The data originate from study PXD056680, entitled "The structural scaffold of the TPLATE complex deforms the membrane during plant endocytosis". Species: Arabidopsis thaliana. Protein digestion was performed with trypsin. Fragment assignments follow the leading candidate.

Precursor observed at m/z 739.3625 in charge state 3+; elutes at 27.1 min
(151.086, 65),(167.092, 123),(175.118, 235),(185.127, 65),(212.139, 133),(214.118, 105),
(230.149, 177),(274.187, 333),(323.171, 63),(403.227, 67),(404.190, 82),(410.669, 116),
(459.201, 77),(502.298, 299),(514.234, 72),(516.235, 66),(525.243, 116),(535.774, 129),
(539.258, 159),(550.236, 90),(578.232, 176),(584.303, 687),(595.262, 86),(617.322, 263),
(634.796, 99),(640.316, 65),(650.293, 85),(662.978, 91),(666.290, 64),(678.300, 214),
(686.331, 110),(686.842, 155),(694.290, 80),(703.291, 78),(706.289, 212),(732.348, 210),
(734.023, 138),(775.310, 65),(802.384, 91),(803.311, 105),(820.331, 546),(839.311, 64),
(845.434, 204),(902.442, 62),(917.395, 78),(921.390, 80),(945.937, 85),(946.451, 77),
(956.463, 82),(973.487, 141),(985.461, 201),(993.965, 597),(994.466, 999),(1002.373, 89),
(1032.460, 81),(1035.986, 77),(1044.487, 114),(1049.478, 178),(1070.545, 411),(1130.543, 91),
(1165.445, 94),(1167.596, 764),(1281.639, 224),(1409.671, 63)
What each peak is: 175.118 [y1], 274.187 [y2], 403.227 [y3], 502.298 [y4], 617.322 [y5], 732.348 [y6], 845.434 [y7], 973.487 [y8], 1070.545 [y9], 535.774 [y9(2+)], 1167.596 [y10], 584.303 [y10(2+)], 1281.639 [y11], 802.384 [y13(2+)], 993.965 [y17(2+)], 662.978 [y17(3+)], 1044.487 [y18(2+)], 230.149 [b2], 404.190 [b7(2+)], 1049.478 [b9], 525.243 [b9(2+)], 956.463 [y8-NH3], 985.461 [y17-NH3(2+)], 1035.986 [y18-NH3(2+)], 212.139 [b2-H2O], 516.235 [b9-H2O(2+)], 323.171 [internal-PPQ], 578.232 [internal-PGNDH(+57.02)], 706.289 [internal-PGNDH(+57.02)Q], 994.466 [y17(2+)+i]
Best candidate: KTPGNDH(+57.02)QNPPQIDDVEVR
Match probability: 85%
Alternative assignments: none found
Formula: C92H146N30O34
Calculated monoisotopic mass: 2215.0618 Da
Bonds covered: 15 of 18
Observed mass: 2215.066 Da